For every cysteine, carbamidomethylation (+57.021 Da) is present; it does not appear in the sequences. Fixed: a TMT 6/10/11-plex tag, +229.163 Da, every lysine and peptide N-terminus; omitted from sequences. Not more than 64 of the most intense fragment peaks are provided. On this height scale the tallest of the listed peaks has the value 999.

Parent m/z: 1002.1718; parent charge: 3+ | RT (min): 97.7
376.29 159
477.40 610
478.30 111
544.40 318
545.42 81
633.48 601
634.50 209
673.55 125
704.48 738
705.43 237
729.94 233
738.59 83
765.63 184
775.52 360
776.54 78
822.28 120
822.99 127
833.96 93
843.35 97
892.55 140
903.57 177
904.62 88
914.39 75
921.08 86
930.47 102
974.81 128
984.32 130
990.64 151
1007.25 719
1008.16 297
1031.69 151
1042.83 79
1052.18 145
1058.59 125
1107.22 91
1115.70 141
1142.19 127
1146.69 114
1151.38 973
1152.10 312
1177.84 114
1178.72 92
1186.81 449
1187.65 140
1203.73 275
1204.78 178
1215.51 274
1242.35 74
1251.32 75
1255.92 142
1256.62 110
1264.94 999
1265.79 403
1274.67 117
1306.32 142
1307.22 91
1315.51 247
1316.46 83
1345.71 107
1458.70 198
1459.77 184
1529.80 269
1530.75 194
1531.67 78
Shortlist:
- NTVCPEQSEALAGGSAGDGAQAAGVTK: 0.99
Monoisotopic mass: 3003.4973 Da
Mass error: -1.2 ppm
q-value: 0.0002
Source protein: Zinc finger protein 687 (ZNF687, Q8N1G0)
Location: 88-114
Neutral mass: 3003.494 Da
Residues the ladder does not order: N1-V3, C4-Q7, S8-A10, G13-A16, G19-A20, G24-V25
Peak assignments: 376.29 y1, 477.40 y2, 478.30 y2+i, 544.40 b3, 545.42 b3+i, 633.48 y4, 634.50 y4+i, 704.48 y5, 705.43 y5+i, 738.59 y15^2, 775.52 y6, 776.54 y6+i, 892.55 b16-H2O^2, 903.57 y7, 904.62 y7+i, 921.08 b17-H2O^2, 1007.25 b19-H2O^2, 1031.69 y9, 1042.83 b20-H2O^2, 1058.59 b7, 1115.70 b21^2, 1142.19 b22-H2O^2 or y23-H2O^2, 1146.69 y10, 1151.38 y23^2 or b22^2, 1177.84 b23-H2O^2, 1186.81 b23^2, 1203.73 y11, 1204.78 y11+i, 1256.62 b9-H2O, 1264.94 b25^2, 1274.67 b9 or y12, 1306.32 b26-H2O^2, 1315.51 b26^2, 1345.71 b10, 1458.70 b11, 1459.77 b11+i, 1529.80 b12, 1530.75 b12+i

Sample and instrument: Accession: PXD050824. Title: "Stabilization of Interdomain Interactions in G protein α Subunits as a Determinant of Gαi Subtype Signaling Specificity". This sample is of Homo sapiens origin. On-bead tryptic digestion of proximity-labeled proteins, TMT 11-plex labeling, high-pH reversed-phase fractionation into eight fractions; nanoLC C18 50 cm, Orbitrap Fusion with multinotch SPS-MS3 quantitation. Cleavage enzyme: trypsin. The mass spectrometer used was Orbitrap Fusion, with CID as the fragmentation method. The fragment scans are low resolution (about ±0.5 m/z).